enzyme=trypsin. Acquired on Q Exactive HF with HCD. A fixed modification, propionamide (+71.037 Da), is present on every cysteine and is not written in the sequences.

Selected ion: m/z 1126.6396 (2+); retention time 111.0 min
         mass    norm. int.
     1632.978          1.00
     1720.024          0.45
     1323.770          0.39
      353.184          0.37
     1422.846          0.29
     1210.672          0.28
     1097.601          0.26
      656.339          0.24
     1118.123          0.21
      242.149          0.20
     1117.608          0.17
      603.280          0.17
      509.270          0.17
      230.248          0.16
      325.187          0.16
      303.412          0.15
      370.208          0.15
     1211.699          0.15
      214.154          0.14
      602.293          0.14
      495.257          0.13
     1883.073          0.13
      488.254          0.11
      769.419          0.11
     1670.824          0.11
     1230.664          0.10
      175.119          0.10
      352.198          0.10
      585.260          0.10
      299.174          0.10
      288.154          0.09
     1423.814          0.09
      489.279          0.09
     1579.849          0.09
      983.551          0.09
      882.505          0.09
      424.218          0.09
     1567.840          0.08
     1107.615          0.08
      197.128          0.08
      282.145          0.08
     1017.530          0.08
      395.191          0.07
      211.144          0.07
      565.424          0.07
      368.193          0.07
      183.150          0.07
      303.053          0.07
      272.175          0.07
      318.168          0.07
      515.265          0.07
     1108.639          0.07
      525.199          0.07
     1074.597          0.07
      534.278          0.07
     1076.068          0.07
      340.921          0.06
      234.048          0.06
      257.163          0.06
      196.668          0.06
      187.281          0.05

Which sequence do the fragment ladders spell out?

The precursor at m/z 1126.6396 with charge 2+ has a neutral mass of 2251.265 Da.

y series from the C-terminal end, starting value H2O + H+ (19.018):
y 509.270: +490.252 = residues left unassigned
y 656.339: +147.069 = F
y 769.419: +113.080 = L/I
y 882.505: +113.086 = L/I
y 983.551: +101.046 = T
y 1097.601: +114.050 = N
y 1210.672: +113.071 = L/I
y 1323.770: +113.098 = L/I
y 1422.846: +99.076 = V
y 1632.978: +210.132 = maybe L/I + P; order not shown
y 1720.024: +87.046 = S
y 1883.073: +163.049 = Y
End of the y ladder to MH+: 369.20 = residues left unassigned

b ions: N-terminus first, starting mass one proton (1.007):
b2 242.149: +241.142 = maybe L/I + Q; order not shown
b3 299.174: +57.025 = G
b4 370.208: +71.034 = A

These singly charged ions give only part of the sequence: [241.142 Da]GAYS[210.132 Da]VLLNTLLF[490.252 Da]. L stands for leucine or isoleucine, which have the same mass.

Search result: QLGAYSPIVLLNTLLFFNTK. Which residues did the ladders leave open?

241.142 Da is QL, whose residues add up to 241.143.
210.132 Da is PI, whose residues add up to 210.137.
490.252 Da is FNTK, whose residues add up to 490.254.
Calculated mass 2251.262 Da; observed 2251.265 Da.

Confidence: 0.99
Fragment matches: 183.150 = PI-28 internal | 211.144 = PI internal | 214.154 = a2 | 242.149 = b2 | 282.145 = b3-17 | 299.174 = b3 | 352.198 = b4-18 | 353.184 = b4-17 | 370.208 = b4 | 509.270 = y4 | 515.265 = b5-18 | 602.293 = b6-18 | 603.280 = b6-17 | 656.339 = y5 | 769.419 = y6 | 882.505 = y7 | 983.551 = y8 | 1097.601 = y9 | 1118.123 = precursor-17^2 | 1210.672 = y10 | 1323.770 = y11 | 1422.846 = y12 | 1632.978 = y14 | 1720.024 = y15 | 1883.073 = y16